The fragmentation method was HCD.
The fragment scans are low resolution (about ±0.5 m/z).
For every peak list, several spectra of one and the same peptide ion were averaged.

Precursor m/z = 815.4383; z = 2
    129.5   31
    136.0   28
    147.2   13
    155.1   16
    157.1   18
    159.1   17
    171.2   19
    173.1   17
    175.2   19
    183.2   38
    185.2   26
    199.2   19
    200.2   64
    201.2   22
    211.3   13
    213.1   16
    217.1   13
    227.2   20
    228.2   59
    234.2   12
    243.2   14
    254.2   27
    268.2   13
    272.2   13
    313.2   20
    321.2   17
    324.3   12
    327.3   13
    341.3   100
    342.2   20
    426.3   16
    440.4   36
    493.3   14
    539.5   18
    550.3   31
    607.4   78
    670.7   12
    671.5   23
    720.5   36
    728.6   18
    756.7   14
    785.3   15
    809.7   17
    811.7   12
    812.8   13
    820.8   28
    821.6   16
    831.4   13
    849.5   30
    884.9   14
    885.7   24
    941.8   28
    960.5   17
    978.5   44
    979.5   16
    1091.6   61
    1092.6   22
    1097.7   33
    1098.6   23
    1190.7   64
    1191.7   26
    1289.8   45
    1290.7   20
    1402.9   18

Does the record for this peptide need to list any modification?
Negative.

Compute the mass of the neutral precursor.
By the relation M = (m/z − 1.00728) × 2, M is 1628.862 Da.

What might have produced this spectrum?
NLLVVLEELGGGDSSK [secure]

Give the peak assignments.
y1 (147.2), a2 (200.2), b2-NH3 (211.3), y2-NH3 (217.1), b2 (228.2), y2 (234.2), y3 (321.2), b3-NH3 (324.3), b3 (341.3), b4 (440.4), y5 (493.3), b5 (539.5), y6 (550.3), y7 (607.4), y8 (720.5), y9-H2O (831.4), y9 (849.5), y10-H2O (960.5), y10 (978.5), y10 M+1 (979.5), y11 (1091.6), y11 M+1 (1092.6), y12 (1190.7), y12 M+1 (1191.7), y13 (1289.8), y13 M+1 (1290.7), y14 (1402.9)

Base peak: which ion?
The peak at m/z 341.3 is assigned to b3, which represents the first 3 residues (NLL), charge 1+.